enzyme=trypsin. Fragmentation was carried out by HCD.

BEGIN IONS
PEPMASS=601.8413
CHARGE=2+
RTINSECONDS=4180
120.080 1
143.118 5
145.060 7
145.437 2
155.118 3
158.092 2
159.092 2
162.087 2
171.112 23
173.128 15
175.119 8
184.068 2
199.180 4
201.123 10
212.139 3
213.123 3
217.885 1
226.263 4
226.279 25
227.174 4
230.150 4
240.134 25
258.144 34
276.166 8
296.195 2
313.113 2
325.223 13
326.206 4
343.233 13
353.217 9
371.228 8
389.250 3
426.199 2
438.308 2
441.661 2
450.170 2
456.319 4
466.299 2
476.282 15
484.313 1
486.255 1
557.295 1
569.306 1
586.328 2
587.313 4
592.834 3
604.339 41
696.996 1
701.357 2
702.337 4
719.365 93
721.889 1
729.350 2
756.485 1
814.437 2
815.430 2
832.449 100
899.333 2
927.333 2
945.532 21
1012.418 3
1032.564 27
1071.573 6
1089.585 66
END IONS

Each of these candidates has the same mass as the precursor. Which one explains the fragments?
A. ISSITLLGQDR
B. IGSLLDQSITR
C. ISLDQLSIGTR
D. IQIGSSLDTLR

B - IGSLLDQSITR. Matching b and y ions: 3 for A, 15 for B, 5 for C and 5 for D.

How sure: 0.99
Peak assignments: 832.449 (y7) | 719.365 (y6) | 1089.585 (y10) | 604.339 (y5) | 258.144 (b3) | 1032.564 (y9) | 240.134 (b3-H2O) | 171.112 (b2) | 945.532 (y8) | 476.282 (y4) | 173.128 (SL-CO internal) | 343.233 (a4) | 201.123 (SL internal) | 353.217 (b4-H2O) | 276.166 (y2) | 175.119 (y1) | 371.228 (b4) | 145.060 (GS internal) | 1071.573 (y10-H2O) | 143.118 (a2) | 199.180 (LL-CO internal) | 230.150 (a3) | 227.174 (LL internal) | 587.313 (y5-NH3) | 702.337 (y6-NH3) | 456.319 (a5) | 389.250 (y3) | 592.834 (p-H2O^2) | 815.430 (y7-NH3) | 814.437 (b8) | 701.357 (y6-H2O) | 586.328 (y5-H2O) | 466.299 (b5-H2O) | 158.092 (y1-NH3) | 484.313 (b5)